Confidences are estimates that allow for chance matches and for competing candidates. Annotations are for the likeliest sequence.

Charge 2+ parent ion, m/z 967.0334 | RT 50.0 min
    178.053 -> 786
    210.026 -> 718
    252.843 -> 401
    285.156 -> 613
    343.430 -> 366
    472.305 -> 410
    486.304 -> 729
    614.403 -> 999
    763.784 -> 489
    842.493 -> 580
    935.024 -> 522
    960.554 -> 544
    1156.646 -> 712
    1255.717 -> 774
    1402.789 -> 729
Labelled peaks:
285.156,b3
486.304,y4
614.403,y5
842.493,y7
935.024,p-CH4SO(2+)
1156.646,y10
1255.717,y11
1402.789,y12
Ranking:
#1 LGNVM(+15.99)FVNSLIDKPITR (prob. 90%)
Error: +1.0 ppm
Cleavages seen: 7 of 16

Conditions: Protein digestion was performed with trypsin. Tandem mass spectra were obtained on Q Exactive by means of HCD fragmentation.